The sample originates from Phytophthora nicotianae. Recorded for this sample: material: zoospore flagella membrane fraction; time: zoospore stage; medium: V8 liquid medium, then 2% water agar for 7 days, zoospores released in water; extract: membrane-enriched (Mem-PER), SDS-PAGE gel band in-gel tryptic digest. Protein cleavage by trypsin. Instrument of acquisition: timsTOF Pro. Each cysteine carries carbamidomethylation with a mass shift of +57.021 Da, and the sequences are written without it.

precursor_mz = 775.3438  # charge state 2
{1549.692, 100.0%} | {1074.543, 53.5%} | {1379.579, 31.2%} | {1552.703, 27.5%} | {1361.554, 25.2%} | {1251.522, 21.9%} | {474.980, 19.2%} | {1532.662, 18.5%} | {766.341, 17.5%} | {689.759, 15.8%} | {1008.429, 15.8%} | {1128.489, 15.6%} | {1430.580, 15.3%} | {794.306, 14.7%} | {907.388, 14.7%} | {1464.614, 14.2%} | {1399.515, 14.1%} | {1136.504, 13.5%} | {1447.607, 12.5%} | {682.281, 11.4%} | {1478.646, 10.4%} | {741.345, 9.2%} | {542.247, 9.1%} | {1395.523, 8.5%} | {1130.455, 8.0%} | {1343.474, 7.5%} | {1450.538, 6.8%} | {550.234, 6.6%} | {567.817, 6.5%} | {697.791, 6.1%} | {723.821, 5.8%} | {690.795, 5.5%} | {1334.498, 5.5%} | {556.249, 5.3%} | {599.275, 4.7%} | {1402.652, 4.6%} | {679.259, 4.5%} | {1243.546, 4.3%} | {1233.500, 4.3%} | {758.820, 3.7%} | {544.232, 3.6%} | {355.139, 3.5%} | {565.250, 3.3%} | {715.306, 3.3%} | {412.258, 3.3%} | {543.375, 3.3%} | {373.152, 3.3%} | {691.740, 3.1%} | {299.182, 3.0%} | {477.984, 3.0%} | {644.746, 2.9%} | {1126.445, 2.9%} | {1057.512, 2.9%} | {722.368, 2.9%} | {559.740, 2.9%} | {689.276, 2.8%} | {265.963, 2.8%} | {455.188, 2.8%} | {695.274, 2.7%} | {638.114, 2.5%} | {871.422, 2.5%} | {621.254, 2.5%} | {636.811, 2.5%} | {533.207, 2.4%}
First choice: AVQDQTLDENECK (confidence 99%)
PTMs: only the fixed ones; Mass error: +0.3 ppm; Intensity explained: 45%; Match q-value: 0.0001; Measured neutral mass: 1548.673 Da
Marked peaks: precursor (1549.69), y11 (1379.58), y11-18 (1361.55), y10 (1251.52), precursor-18^2 (766.34), y8 (1008.43), y6 (794.31), y7 (907.39), y9 (1136.50), y12 (1478.65), b5 (542.25), y4 (550.23), y5 (679.26), b11 (1243.55), y10-18 (1233.50), y9-18^2 (559.74), b8 (871.42), y4-17 (533.21)